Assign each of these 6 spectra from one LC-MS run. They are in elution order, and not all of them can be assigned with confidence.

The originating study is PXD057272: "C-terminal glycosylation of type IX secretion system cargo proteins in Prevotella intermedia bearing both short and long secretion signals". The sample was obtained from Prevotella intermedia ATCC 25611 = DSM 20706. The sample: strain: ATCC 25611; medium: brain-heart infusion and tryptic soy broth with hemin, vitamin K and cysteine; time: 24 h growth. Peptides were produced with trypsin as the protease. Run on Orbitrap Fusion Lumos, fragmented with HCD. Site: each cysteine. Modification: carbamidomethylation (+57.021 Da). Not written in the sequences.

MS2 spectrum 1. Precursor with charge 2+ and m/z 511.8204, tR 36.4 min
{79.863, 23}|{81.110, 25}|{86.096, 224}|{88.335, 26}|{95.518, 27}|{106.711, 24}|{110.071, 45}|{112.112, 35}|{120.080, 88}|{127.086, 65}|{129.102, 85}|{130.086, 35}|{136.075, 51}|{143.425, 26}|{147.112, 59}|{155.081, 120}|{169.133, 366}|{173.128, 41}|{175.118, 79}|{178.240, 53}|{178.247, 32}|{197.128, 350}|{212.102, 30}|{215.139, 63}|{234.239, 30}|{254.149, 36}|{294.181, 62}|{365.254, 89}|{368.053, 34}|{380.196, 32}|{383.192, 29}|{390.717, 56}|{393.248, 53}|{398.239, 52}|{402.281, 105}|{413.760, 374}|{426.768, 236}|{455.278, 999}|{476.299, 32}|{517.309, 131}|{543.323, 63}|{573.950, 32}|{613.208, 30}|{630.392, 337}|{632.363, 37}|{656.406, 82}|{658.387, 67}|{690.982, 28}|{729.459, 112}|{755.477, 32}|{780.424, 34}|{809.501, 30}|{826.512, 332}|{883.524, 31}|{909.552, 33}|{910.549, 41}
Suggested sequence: no reliable match

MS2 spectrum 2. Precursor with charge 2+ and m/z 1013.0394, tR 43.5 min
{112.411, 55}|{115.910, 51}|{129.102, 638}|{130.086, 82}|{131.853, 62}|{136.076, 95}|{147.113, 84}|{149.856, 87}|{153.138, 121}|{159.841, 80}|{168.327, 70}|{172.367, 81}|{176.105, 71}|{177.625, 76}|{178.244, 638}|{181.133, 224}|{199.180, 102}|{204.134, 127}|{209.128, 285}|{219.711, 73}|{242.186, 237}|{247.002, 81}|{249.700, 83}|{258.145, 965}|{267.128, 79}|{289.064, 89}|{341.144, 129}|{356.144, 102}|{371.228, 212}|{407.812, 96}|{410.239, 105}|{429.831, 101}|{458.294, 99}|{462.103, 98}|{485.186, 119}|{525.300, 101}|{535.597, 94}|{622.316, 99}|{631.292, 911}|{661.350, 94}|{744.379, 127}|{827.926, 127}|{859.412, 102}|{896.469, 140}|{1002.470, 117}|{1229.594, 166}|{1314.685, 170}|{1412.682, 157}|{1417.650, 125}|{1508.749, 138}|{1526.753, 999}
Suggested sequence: no peptide assigned

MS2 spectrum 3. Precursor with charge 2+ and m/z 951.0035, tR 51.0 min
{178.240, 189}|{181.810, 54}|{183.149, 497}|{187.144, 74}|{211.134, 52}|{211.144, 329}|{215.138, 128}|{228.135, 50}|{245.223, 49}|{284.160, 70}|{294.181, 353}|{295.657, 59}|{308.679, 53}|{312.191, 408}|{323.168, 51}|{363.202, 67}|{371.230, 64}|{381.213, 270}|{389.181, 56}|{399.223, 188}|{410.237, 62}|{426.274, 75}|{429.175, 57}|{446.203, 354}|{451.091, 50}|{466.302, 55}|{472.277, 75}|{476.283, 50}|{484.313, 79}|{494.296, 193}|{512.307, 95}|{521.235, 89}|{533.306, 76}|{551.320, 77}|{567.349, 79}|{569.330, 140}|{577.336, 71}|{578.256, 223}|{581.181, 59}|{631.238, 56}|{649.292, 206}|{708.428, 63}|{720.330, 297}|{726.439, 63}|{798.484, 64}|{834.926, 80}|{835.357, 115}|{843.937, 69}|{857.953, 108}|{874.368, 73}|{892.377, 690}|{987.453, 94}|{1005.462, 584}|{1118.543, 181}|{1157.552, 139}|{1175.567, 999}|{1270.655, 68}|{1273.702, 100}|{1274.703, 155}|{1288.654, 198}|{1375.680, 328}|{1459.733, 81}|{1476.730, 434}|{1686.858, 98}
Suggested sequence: LTPITSIGIIGDAAGGW(ox)DK 70%
Interpreted peaks:
183.149: int. PI-CO
187.144: a(2)
211.144: int. PI
215.138: b(2)
294.181: b(3)-H2O
312.191: b(3)
371.230: int. SIGI
399.223: int. PITS
446.203: y(3)-H2O
512.307: int. PITSI
521.235: y(4)
569.330: int. PITSIG
578.256: y(5)
649.292: y(6)
708.428: b(7)-H2O
720.330: y(7)
726.439: b(7)
834.926: y(17)-H2O^2
835.357: y(8)
843.937: y(17)^2
874.368: y(9)-H2O
892.377: y(9)
987.453: y(10)-H2O
1005.462: y(10)
1118.543: y(11)
1157.552: y(12)-H2O
1175.567: y(12)
1288.654: y(13)
1375.680: y(14)
1476.730: y(15)
1686.858: y(17)

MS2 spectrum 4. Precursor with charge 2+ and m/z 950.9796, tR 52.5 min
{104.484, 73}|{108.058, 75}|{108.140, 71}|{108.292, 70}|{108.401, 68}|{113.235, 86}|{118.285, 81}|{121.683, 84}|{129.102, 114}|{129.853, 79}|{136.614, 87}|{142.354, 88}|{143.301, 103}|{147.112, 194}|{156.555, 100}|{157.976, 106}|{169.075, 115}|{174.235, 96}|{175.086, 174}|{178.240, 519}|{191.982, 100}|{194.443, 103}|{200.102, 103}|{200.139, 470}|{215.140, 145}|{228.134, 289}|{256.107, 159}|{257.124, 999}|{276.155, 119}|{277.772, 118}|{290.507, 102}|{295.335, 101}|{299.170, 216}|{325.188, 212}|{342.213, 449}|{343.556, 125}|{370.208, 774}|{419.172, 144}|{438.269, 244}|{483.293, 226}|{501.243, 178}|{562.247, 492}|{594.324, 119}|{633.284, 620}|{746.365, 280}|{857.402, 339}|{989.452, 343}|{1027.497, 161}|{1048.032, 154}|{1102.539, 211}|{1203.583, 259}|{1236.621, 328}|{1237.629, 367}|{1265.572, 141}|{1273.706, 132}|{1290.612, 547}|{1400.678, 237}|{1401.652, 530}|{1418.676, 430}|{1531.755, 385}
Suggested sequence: AANLLQSTLDQLAGNDEK 99%
Calculated monoisotopic mass: 1899.9538 Da
Backbone bonds with an ion: 12 of 17
Specificity: one end was not made by the enzyme
Interpreted peaks:
129.102: y(1)-H2O
147.112: y(1)
200.139: int. NL-CO
215.140: int. TL
228.134: int. NL
257.124: b(3)
276.155: y(2)
299.170: int. ANL
342.213: a(4)
370.208: b(4)
483.293: b(5)
562.247: y(5)
594.324: b(6)-NH3
633.284: y(6)
746.365: y(7)
857.402: y(8)-NH3
989.452: y(9)
1102.539: y(10)
1203.583: y(11)
1290.612: y(12)
1400.678: y(13)-H2O
1401.652: y(13)-NH3
1418.676: y(13)
1531.755: y(14)

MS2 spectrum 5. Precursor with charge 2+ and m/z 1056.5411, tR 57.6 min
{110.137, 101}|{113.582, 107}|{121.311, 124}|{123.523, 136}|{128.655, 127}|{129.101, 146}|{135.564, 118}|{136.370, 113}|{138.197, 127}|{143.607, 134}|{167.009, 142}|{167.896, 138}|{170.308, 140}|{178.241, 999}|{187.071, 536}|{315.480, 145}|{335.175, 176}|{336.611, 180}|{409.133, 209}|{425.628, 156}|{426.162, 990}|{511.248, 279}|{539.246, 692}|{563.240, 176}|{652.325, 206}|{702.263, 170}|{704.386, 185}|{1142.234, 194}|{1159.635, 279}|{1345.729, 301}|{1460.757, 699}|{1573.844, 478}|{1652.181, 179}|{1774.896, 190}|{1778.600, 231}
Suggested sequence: (pyro)-EQGEIIDSVENVLNDSIKK 40%
Interpreted peaks:
129.101: y(1)-H2O
187.071: int. GE
409.133: b(4)-NH3
426.162: b(4)
511.248: a(5)
539.246: b(5)
652.325: b(6)
704.386: y(6)
1159.635: y(10)
1345.729: y(12)
1460.757: y(13)
1573.844: y(14)

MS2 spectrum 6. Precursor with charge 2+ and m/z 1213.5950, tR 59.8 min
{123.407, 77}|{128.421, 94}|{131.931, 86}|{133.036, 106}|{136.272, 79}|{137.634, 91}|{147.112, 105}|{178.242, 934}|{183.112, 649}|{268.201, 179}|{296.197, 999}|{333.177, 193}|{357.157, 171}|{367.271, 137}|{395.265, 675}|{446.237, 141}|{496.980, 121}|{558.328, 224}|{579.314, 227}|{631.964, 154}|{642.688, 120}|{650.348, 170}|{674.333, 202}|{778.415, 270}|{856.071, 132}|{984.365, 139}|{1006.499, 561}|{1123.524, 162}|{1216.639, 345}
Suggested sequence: (+26)-VGIVYGYANCSPLPMQAFVDAK 90%
Calculated monoisotopic mass: 2425.1810 Da
Backbone bonds with an ion: 12 of 21
Interpreted peaks:
147.112: y(1)
183.112: b(2)
268.201: a(3)
296.197: b(3)
333.177: y(3)
357.157: int. PMQ
367.271: a(4)
395.265: b(4)
446.237: int. QAFV
558.328: b(5)
579.314: y(5)
650.348: y(6)
674.333: int. PMQAFV
778.415: b(7)
1006.499: y(9)
1123.524: b(10)
1216.639: y(11)